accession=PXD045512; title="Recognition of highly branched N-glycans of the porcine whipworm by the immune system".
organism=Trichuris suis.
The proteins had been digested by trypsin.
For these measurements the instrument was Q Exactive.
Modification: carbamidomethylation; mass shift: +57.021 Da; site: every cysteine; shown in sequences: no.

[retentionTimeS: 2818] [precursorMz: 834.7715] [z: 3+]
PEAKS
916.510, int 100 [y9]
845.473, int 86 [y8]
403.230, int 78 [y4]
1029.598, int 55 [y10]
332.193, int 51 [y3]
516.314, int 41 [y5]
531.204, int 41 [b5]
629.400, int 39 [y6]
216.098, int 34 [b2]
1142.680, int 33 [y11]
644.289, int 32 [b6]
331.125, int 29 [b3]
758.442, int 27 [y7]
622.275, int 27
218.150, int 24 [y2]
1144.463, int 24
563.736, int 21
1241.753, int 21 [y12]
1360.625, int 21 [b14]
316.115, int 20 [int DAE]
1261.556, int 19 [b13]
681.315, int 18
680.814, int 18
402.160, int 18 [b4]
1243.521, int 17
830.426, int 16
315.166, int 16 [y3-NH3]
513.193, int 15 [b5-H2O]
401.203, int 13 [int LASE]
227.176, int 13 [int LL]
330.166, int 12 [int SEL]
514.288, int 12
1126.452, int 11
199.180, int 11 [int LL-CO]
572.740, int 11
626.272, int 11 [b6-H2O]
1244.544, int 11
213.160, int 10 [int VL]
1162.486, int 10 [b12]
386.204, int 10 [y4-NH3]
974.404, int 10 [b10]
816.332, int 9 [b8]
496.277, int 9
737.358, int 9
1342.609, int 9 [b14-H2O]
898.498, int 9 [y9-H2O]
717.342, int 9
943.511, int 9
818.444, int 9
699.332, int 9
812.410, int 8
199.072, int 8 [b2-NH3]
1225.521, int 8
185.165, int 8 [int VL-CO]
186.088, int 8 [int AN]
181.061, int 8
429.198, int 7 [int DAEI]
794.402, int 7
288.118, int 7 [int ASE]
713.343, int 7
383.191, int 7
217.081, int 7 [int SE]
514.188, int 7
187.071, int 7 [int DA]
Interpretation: SQDAEIGDGTTSVVLLASELLANAK
Estimated confidence: 99%
PTMs: none
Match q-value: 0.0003
Neutral mass: 2501.293 Da
Order not shown by the fragments: S1-Q2, G7-D8, G9-T10, T11-S12, A24-K25